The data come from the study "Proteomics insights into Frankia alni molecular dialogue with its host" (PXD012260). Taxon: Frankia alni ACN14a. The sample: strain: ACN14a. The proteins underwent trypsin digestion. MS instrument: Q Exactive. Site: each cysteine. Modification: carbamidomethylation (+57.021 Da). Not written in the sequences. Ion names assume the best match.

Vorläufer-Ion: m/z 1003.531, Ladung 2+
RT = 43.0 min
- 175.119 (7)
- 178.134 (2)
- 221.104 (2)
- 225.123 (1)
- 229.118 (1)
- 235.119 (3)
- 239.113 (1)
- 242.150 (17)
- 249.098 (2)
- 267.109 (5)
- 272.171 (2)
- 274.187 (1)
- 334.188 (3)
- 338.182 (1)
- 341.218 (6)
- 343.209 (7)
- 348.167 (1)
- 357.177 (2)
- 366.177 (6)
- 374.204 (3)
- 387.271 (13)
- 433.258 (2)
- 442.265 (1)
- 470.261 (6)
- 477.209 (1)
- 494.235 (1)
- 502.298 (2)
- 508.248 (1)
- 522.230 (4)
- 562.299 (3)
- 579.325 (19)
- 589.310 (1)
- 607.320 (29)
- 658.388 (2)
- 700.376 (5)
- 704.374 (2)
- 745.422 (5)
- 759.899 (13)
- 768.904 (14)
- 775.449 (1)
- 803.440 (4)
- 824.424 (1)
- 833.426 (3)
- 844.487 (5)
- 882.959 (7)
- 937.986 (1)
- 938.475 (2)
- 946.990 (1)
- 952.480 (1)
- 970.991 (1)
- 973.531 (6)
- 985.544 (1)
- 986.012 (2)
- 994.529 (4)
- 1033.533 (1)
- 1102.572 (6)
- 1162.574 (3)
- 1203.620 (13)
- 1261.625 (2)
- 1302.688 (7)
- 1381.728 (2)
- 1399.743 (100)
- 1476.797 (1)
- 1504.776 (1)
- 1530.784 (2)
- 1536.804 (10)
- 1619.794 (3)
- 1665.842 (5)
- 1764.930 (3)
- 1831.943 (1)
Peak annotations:
y1: 175.119
b2-NH3: 225.123
internal VE: 229.118
internal HP: 235.119
internal EH-CO: 239.113
b2: 242.150
internal EH-H2O: 249.098
internal EH: 267.109
y2: 274.187
internal HPV: 334.188
b3: 341.218
internal VEH-H2O: 348.167
internal QVE: 357.177
internal VEH: 366.177
y3: 387.271
a4: 442.265
b4: 470.261
internal QVEH: 494.235
y4: 502.298
a5: 579.325
b5-H2O: 589.310
b5: 607.320
y6: 658.388
y13²⁺: 700.376
b6: 704.374
y7: 745.422
y14-H2O²⁺: 759.899
y14²⁺: 768.904
a7: 775.449
b7: 803.440
y15-H2O²⁺: 824.424
y15²⁺: 833.426
y8: 844.487
y16²⁺: 882.959
y17-H2O²⁺: 937.986
y17-NH3²⁺: 938.475
y17²⁺: 946.990
y9: 973.531
precursor-H2O²⁺: 994.529
b9: 1033.533
y10: 1102.572
b10: 1162.574
y11: 1203.620
y12: 1302.688
y13-H2O: 1381.728
y13: 1399.743
b14: 1504.776
y14: 1536.804
b15: 1619.794
y15: 1665.842
b17: 1831.943
Best candidate: LQVEHPVTEEVSGVDLVR
How sure: 0.99
Other candidates: none in contention
Mods: none; Chemical formula: C87H144N24O30; Monoisotopic mass: 2005.0480 Da; Explained intensity: 90%; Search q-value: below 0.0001; Protein: biotin carboxylase (accC, Q0RRE8); Residues: 292-309; Protein's organism: Frankia alni; Neutral mass: 2005.047 Da